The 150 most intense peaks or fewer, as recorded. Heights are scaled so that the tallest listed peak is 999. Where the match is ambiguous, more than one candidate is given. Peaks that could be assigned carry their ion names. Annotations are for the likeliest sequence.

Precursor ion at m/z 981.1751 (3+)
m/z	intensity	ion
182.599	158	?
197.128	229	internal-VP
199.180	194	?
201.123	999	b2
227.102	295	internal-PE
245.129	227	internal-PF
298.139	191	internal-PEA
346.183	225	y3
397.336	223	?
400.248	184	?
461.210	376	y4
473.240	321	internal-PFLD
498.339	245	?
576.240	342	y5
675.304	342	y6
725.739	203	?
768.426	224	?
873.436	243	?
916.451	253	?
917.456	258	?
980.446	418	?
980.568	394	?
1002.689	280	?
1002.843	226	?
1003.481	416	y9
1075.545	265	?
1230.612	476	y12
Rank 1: TVVPFLDELSPEALSIGAVNTIVN[+0.9840]DNGR (0.90)
PTMs: deamidation on N24
Elemental formula: C129H209N33O45
Theoretical neutral mass: 2940.5080 Da
Bond coverage: 7 of 27
Protein's organism: Chlorobaculum tepidum
Measured neutral mass: 2940.503 Da
Stretches of unproven order: T1-V2, V3-I16, G17-V19, N20-I22, N26-R28

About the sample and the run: Source organism: Chlorobaculum tepidum TLS. Conditions of this sample: material: whole cell lysate; time: 40 hours post incubation. Enzymatic digestion was performed using trypsin. How were the ions fragmented? By HCD.